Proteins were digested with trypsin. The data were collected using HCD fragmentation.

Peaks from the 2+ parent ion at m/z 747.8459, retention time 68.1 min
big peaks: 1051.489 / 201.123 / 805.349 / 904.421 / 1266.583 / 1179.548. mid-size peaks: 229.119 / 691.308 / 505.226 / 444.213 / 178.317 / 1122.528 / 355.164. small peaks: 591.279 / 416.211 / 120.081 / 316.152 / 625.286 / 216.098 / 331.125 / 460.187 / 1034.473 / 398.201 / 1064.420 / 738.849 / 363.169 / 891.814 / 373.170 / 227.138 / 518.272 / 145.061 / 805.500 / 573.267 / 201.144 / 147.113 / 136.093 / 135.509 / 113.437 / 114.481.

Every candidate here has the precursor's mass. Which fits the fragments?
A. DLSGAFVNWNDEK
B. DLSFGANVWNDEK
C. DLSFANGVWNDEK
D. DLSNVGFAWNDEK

Option A, DLSGAFVNWNDEK.

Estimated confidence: 99%
Explained peaks:
mz,ion
147.113,y1
505.226,y4
691.308,y5
805.349,y6
904.421,y7
1051.489,y8
1122.528,y9
1179.548,y10
1266.583,y11
229.119,b2
316.152,b3
373.170,b4
444.213,b5
591.279,b6
1034.473,y8-NH3
625.286,y11-NH3^2
355.164,b4-H2O
573.267,b6-H2O
201.123,a2
738.849,parent-H2O^2
145.061,int SG
216.098,int SGA
363.169,int SGAF
120.081,imm. F